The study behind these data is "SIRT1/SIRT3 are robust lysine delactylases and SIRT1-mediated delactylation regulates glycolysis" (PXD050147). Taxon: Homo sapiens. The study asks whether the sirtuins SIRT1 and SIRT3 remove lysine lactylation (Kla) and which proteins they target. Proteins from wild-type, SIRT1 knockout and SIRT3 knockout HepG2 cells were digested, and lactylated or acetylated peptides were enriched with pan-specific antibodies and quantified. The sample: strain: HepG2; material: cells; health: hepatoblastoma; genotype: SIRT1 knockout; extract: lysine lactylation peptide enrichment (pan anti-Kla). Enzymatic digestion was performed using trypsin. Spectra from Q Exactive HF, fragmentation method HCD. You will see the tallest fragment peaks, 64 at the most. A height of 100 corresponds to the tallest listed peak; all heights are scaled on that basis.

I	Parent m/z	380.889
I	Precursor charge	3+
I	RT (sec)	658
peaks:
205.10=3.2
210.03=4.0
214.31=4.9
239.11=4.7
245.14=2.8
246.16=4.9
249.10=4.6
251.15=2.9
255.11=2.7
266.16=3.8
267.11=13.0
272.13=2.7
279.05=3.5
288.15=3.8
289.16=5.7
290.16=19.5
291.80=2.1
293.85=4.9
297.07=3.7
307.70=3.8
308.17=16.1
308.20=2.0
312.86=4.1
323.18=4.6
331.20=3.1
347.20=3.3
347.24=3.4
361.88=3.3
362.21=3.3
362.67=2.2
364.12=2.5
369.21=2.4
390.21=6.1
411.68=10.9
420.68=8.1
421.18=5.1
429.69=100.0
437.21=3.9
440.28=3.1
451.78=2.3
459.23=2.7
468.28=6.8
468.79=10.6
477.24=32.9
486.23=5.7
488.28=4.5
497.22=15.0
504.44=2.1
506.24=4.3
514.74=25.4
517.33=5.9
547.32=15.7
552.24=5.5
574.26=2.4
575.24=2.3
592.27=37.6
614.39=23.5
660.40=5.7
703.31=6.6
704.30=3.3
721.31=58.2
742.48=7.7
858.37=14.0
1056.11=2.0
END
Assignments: b2 205.10, y7³⁺ 293.85, y5²⁺ 307.70, y2 347.24, y9³⁺ 361.88, y9³⁺ isotope 362.21, y7²⁺ 440.28, y8²⁺ 468.79, y4 517.33, y5 614.39, y6 742.48
Shortlist:
1. GFGHKPGLK(lac)K (confidence 0.35)
Precursor neutral mass: 1139.645 Da